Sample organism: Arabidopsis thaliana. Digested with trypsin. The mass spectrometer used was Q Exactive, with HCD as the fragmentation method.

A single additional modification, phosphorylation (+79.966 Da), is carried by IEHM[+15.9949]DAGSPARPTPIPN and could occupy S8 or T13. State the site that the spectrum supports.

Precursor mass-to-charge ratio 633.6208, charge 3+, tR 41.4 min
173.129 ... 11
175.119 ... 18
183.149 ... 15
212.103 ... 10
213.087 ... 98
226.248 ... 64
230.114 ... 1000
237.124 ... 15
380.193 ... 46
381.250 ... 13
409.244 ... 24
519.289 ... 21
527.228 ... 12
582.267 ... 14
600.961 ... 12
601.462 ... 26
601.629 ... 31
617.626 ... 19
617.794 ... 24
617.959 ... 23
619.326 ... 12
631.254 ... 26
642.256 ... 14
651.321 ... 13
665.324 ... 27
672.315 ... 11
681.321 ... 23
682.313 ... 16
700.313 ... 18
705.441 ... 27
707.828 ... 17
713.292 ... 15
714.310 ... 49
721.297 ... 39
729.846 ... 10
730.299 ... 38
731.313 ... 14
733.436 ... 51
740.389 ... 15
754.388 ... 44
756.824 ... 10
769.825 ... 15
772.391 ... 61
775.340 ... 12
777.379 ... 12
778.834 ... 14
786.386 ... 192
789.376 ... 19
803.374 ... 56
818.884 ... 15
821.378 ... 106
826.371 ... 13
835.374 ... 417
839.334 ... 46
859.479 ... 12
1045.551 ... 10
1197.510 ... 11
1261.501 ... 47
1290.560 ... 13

The assignment to S8 agrees with b11^2+ at 631.254 and b11 at 1261.501, while the assignment to T13 does not. So it is S8: IEHM[+15.9949]DAGS[+79.9663]PARPTPIPN.

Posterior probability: 99%
Annotation: y2 = 230.114; b15^2+ = 835.374; b15-98^2+ = 786.386; y2-17 = 213.087; b11 = 1261.501; b8-98 = 839.334; b3 = 380.193; b13-18^2+ = 721.297; b13^2+ = 730.299; b11^2+ = 631.254; internal PTPI = 409.244; b13-98^2+ = 681.321; b6 = 713.292; b14-18^2+ = 769.825; b11-98^2+ = 582.267; b14^2+ = 778.834; b5 = 642.256; b15-18^2+ = 826.371; precursor-98^3+ = 600.961; b4 = 527.228; b11-64 = 1197.510; b14-98^2+ = 729.846; y2-18 = 212.103